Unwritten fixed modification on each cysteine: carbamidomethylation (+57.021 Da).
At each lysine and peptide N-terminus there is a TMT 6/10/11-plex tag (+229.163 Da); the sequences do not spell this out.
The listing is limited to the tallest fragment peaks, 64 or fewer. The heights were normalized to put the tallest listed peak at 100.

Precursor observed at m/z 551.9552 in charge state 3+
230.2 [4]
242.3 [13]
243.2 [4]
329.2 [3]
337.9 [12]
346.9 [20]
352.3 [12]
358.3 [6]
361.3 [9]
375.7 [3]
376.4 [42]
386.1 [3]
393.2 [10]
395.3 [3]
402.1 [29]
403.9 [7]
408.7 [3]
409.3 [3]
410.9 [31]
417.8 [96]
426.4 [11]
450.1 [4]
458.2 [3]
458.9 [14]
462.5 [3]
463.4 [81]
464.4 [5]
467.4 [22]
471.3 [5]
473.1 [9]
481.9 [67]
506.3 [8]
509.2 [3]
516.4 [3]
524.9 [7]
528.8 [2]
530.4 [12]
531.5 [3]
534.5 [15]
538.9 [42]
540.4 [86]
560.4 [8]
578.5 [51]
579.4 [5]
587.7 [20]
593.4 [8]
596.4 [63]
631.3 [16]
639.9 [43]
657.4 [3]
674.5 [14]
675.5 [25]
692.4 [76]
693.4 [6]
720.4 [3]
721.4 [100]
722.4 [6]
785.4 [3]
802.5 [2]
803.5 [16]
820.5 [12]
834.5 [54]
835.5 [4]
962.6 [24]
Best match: M(ox)ESQLQNDSK
Estimated probability: 0.99
Precursor mass error: -0.5 ppm
Protein: Structural maintenance of chromosomes protein 4 (SMC4, Q9NTJ3)
Protein positions: 779-788
Species: Homo sapiens
Observed mass: 1652.844 Da
Matched peaks: 346.9 [y4(2+)] | 361.3 [b4(2+)] | 376.4 [y1] | 410.9 [y5(2+)] | 417.8 [b5(2+)] | 463.4 [y2] | 464.4 [y2 M+1] | 467.4 [y6(2+)] | 473.1 [b6-H2O(2+)] | 481.9 [b6(2+)] | 506.3 [b2] | 538.9 [b7(2+)] | 560.4 [y3-H2O] | 578.5 [y3] | 579.4 [y3 M+1] | 593.4 [b3] | 596.4 [b8(2+)] | 674.5 [y4-H2O] | 675.5 [y4-NH3] | 692.4 [y4] | 721.4 [b4] | 722.4 [b4 M+1] | 802.5 [y5-H2O] | 803.5 [y5-NH3] | 820.5 [y5] | 834.5 [b5] | 835.5 [b5 M+1] | 962.6 [b6]

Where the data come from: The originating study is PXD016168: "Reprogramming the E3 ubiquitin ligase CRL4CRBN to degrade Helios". The sample was prepared from Homo sapiens. Sample conditions: run type: fraction series; strain: Jurkat; material: cells; health: T-cell acute lymphoblastic leukemia cell line; time: 4 hours; tmt channels: vehicle (DMSO) x3, ALV1 1 µM, ALV2 1 µM; fraction: 15. The sample was digested using trypsin. The instrument in this experiment was Orbitrap Fusion Lumos; ions were fragmented by CID. The fragment scans are low resolution (about ±0.5 m/z).